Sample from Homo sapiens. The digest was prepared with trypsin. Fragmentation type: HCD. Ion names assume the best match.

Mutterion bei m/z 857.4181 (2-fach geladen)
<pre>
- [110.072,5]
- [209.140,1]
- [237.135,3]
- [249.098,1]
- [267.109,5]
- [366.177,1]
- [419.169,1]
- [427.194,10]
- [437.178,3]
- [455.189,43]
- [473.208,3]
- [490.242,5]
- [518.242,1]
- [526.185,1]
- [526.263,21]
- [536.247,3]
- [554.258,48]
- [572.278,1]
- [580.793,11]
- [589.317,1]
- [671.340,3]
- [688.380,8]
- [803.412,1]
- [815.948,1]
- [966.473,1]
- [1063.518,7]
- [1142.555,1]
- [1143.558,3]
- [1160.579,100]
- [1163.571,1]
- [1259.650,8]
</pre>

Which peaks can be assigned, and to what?
y4+ at 490.242 | y5+ at 589.317 | y6+ at 688.380 | y7+ at 803.412 | y8+ at 966.473 | y9+ at 1063.518 | y10+ at 1160.579 | y10++ at 580.793 | y11+ at 1259.650 | b4+ at 455.189 | b5+ at 554.258 | y5-NH3+ at 572.278 | y10-H2O+ at 1142.555 | y10-NH3+ at 1143.558 | b4-H2O+ at 437.178 | b5-H2O+ at 536.247 | a4+ at 427.194 | a5+ at 526.263 | internal-HV-CO at 209.140 | internal-HV at 237.135 | internal-EH-H2O at 249.098 | internal-EH at 267.109 | internal-EHV at 366.177 | internal-PPYDVV at 671.340 | immonium H at 110.072

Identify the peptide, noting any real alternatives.
STEHVPPYDVVPSMR
Posterior probability: 0.99
Lower-ranked matches: none in contention

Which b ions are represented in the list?
b4 and b5.

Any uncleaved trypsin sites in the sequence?
No.

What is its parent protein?
Voltage-dependent L-type calcium channel subunit beta-1 (CACNB1, Q02641), residues 216 to 230.